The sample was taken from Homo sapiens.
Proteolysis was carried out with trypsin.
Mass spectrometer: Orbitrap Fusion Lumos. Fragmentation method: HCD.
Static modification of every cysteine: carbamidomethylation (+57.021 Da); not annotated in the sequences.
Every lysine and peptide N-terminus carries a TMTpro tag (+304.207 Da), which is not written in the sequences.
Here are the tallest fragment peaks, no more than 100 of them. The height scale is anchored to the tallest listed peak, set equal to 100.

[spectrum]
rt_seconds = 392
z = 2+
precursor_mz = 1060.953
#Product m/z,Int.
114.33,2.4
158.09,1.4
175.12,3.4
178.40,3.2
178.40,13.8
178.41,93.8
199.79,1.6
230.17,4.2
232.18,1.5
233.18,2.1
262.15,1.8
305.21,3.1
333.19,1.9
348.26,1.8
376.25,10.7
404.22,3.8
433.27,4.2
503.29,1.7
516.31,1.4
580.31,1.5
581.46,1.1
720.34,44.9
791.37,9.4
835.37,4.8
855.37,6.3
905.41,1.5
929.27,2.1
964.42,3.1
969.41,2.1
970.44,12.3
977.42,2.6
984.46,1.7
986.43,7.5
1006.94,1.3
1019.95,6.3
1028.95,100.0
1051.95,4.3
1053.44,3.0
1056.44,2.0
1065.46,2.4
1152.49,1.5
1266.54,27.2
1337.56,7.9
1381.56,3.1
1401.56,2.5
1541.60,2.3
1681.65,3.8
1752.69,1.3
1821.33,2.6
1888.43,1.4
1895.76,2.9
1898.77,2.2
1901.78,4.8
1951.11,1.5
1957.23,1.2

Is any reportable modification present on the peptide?
Yes. What should be reported: oxidation on M3.

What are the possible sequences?
1. AGM(+15.99)CDGGSTEDGCVAASR | 0.99

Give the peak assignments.
m/z 158.09: y1-17
m/z 175.12: y1
m/z 262.15: y2
m/z 305.21: intact tag
m/z 333.19: y3
m/z 348.26: a1
m/z 376.25: b1
m/z 404.22: y4
m/z 433.27: b2
m/z 503.29: y5
m/z 516.31: b3-64
m/z 580.31: b3
m/z 720.34: y7
m/z 791.37: b5-64
m/z 835.37: y8
m/z 855.37: b5
m/z 905.41: b7-64
m/z 964.42: y9
m/z 969.41: b7
m/z 1028.95: prec-64(2+)
m/z 1051.95: prec-18(2+)
m/z 1056.44: b8
m/z 1065.46: y10
m/z 1152.49: y11
m/z 1266.54: y13
m/z 1337.56: b11-64
m/z 1381.56: y14
m/z 1401.56: b11
m/z 1541.60: y15
m/z 1681.65: y17-64

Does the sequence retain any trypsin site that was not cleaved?
Count: 0.

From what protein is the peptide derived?
Arginine-glutamic acid dipeptide repeats protein (RERE, Q9P2R6), residues 341 to 358.

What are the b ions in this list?
b1, b2, b3, b5, b7, b8 and b11.